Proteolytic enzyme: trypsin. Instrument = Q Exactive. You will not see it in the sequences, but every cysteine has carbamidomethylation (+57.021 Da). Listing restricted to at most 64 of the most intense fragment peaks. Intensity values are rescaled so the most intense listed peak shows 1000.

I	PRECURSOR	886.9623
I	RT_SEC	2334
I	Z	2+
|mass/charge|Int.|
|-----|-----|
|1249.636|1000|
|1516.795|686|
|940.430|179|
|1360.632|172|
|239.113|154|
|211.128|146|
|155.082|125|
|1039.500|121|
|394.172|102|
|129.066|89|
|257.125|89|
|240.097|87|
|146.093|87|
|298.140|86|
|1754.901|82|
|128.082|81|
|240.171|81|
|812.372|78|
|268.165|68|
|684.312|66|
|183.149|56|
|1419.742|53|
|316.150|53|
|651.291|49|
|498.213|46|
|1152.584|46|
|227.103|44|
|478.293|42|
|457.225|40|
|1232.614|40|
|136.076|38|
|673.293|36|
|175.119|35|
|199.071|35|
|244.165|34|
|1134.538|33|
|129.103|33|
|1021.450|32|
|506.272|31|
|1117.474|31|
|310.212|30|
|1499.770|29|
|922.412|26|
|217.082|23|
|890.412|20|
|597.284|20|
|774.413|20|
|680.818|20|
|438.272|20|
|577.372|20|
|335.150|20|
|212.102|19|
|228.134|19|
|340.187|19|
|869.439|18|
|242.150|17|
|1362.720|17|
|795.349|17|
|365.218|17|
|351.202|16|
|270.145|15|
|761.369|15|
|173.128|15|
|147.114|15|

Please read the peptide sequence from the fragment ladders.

The precursor ion (m/z 886.9623, charge 2+) has a neutral mass of 1771.910 Da.

y series, C-terminal end first, starting from the mass of water plus a proton (19.018):
y1 175.119: +156.101 = R
y2 335.150: +160.031 = C(+57.02)
y3 498.213: +163.063 = Y
y4 597.284: +99.071 = V
y5 684.312: +87.028 = S
y6 812.372: +128.060 = Q
y7 940.430: +128.058 = Q
y8 1039.500: +99.070 = V
y9 1152.584: +113.084 = L/I
y10 1249.636: +97.052 = P
y11 1362.720: +113.084 = L/I
y12 1419.742: +57.022 = G
y13 1516.795: +97.053 = P
From the last y ion to the whole peptide (MH+): 256.12 = maybe Q + Q

What the steps support is [256.12 Da]PGLPLVQQSVYCR; they leave the rest open. I and L are not distinguished.

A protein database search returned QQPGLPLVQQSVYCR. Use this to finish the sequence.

Gap 256.12 -> QQ (256.117)
Total: 1771.904 Da calculated, 1771.910 Da from the precursor.

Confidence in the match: 99%
Annotated peaks:
175.12 y1
335.15 y2
498.21 y3
597.28 y4
684.31 y5
812.37 y6
940.43 y7
1039.50 y8
1152.58 y9
1249.64 y10
1362.72 y11
1419.74 y12
1516.80 y13
257.13 b2
795.35 y6-NH3
922.41 y7-H2O
1232.61 y10-NH3
1499.77 y13-NH3
239.11 b2-H2O
240.10 b2-NH3
394.17 b4-NH3
506.27 b5-H2O
155.08 internal PG
228.13 internal VQ
268.17 internal PGL
310.21 internal PLV
365.22 internal PGLP
438.27 internal PLVQ
577.37 internal PGLPLV
136.08 immonium Y
Likely also present: ESVVPELMETDTAEPK (2+), giving y1 147.11, b2 217.08, y2 244.17, b3 316.15, y7 761.37, y8 890.41, y9 1021.45, y10 1134.54, y12 1360.63